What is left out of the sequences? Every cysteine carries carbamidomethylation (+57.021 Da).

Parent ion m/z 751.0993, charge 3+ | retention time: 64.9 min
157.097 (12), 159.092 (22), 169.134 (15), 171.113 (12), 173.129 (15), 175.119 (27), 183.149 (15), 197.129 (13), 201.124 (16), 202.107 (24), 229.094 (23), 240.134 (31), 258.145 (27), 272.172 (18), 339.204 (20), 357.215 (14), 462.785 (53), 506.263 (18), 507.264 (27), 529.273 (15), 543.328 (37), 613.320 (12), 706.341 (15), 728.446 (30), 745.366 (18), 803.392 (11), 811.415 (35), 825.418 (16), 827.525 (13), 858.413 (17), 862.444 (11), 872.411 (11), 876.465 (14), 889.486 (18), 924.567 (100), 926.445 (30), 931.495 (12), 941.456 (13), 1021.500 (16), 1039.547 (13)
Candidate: GVTVIDMKSPISVPVGKPTLGR
Probability correct: 90%
Modifications: none
Mass error: -0.4 ppm
Matched intensity: 53%
Cleavages seen: 8 of 21
Source protein: ATP synthase subunit beta, chloroplastic (atpB, D1J7B4)
Residues: 77-98
Neutral mass: 2250.276 Da
Stretches of unproven order: G1-V2, I5-S9, P10-V13, P14-V15, G16-K17, P18-G21
Ion assignments:
- 175.119: y1 +R
- 543.328: y5
- 728.446: y7 +GK
- 924.567: y9 +PV
- 462.785: y9 2+
- 157.097: b2 +GV
- 258.145: b3 +T
- 357.215: b4 +V
- 931.495: b9
- 240.134: b3-H2O
- 339.204: b4-H2O
- 506.263: b10-NH3 2+
- 169.134: int. VP-CO
- 171.113: int. LG
- 173.129: int. VT-CO
- 197.129: int. VP
- 201.124: int. VT

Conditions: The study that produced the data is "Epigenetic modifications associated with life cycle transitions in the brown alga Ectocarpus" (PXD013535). This one is from Ectocarpus siliculosus. Recorded for this sample: strain: Ec32; material: histones from isolated nuclei; extract: acid-extracted histones, SDS-PAGE gel band, protease digest. Digestion: trypsin. Precursors were fragmented using HCD; instrument: Q Exactive HF-X.